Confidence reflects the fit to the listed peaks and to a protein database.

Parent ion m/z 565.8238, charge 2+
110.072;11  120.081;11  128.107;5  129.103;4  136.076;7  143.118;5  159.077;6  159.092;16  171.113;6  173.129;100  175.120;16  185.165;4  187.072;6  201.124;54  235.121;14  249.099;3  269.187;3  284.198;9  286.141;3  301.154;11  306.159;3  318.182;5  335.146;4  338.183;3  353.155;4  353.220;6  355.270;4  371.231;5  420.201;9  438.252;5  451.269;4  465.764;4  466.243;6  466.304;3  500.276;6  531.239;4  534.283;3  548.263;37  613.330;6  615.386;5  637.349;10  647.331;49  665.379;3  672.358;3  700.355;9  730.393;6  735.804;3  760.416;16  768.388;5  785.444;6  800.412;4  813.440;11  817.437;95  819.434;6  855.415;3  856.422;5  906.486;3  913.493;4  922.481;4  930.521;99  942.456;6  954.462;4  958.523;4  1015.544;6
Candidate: TVLGLVQNMR - 99%
PTMs: none; Theoretical neutral mass: 1129.6278 Da; Mass error: +4.7 ppm; Source protein: Two pore channel protein 2 (TPCN2, Q8NHX9); Organism: Homo sapiens; Measured neutral mass: 1129.633 Da
Marked peaks: 175.120 = y1, 306.159 = y2, 420.201 = y3, 548.263 = y4, 647.331 = y5, 760.416 = y6, 817.437 = y7, 930.521 = y8, 465.764 = y8++, 201.124 = b2, 371.231 = b4, 531.239 = y4-NH3, 800.412 = y7-NH3, 913.493 = y8-NH3, 353.220 = b4-H2O, 466.304 = b5-H2O, 173.129 = a2, 143.118 = internal LG-CO, 171.113 = internal LG, 284.198 = internal LGL

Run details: Organism of origin: Homo sapiens. The method of fragmentation was HCD.